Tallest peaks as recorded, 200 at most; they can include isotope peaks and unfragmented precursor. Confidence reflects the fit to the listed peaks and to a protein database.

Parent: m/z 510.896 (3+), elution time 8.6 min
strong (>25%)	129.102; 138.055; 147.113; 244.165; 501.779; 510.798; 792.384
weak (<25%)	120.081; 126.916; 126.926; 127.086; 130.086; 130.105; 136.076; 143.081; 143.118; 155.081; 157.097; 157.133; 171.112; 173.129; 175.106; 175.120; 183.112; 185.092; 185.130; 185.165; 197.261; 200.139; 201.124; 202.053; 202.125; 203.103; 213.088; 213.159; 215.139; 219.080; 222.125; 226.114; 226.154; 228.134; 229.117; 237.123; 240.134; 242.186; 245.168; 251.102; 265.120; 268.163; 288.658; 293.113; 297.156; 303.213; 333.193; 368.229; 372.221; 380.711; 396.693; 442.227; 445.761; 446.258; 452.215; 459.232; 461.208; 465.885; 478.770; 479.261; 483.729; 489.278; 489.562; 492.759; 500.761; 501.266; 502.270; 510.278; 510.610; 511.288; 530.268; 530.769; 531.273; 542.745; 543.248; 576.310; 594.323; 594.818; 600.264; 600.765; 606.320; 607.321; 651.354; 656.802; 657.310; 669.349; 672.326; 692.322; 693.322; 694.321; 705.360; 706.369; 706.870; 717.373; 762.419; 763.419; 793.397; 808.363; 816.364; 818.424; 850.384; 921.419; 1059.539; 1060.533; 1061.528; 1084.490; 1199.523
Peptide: AM[Oxidation]LDYESESGEKR
How sure: 0.99
Modifications: oxidation on M2 | Chemical formula: C62H99N17O26S | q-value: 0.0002 | Protein match: Major vault protein (MVP, A0A2B4S2W7) | Organism: Stylophora pistillata | Order not fixed by the main ion series: A1-M2, G10-E11
Annotation:
y(1) 175.120
y(2) 303.213
y(4) 489.278
y(5) 576.310
y(5) 2+ 288.658
y(6) 705.360
y(7) 792.384
y(7) 2+ 396.693
y(8) 921.419
y(8) 2+ 461.208
y(9) 1084.490
y(9) 2+ 542.745
y(10) 1199.523
y(10) 2+ 600.264
y(11) 2+ 656.802
b(2) 219.080
y(8)-H2O 2+ 452.215
b(2)-CH4SO 155.081
b(3)-CH4SO 268.163
p-CH4SO 3+ 489.562
immonium Y 136.076
y(9) 2+ isotope 543.248
y(10) 2+ isotope 600.765
y(11) 2+ isotope 657.310
y(6) isotope 706.369

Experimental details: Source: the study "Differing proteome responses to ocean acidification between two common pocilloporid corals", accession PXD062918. Species of origin: Stylophora pistillata. The digestion used trypsin. Fragmentation: HCD.